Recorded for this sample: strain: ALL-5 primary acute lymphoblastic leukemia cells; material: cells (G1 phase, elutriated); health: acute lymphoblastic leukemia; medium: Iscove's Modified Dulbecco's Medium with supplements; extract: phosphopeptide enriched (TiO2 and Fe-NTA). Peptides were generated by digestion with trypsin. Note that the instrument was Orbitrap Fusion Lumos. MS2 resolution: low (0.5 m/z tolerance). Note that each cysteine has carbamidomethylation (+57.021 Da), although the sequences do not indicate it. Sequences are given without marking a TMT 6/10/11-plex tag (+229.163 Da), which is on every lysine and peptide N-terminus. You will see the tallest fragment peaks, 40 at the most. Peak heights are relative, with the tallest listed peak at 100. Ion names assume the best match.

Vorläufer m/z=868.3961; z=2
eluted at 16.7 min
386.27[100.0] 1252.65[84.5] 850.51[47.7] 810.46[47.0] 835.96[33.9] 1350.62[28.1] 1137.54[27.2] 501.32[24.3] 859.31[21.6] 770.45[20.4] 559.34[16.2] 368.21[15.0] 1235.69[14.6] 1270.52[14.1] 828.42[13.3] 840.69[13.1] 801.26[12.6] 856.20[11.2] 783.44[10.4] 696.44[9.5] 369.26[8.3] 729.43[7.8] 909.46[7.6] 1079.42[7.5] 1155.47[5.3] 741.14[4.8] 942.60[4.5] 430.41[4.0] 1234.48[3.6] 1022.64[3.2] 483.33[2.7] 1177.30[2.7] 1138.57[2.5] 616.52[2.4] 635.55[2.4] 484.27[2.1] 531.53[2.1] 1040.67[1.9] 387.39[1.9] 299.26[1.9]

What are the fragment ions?
ion	m/z
y3	386.27
y4	501.32
y6	729.43
b2	430.41
b3	559.34
b4	696.44
b5	783.44
b6	840.69
b9	1235.69
b10	1350.62
y3-H2O	368.21
y4-H2O	483.33
y9-H3PO4	942.60
y10-H3PO4	1079.42
b7-H3PO4	909.46
b8-H3PO4	1022.64
b9-H3PO4	1137.54
b10-H3PO4	1252.65
a3	531.53
prec-H2O 2+	859.31
y3 M+1	387.39
b9-H3PO4 M+1	1138.57

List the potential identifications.
SLEHSGS[Phospho]LDDPNR [95%]

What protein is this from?
Zinc finger and BTB domain-containing protein 21 (ZBTB21, Q9ULJ3), residues 219 to 231.

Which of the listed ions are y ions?
y3, y4 and y6.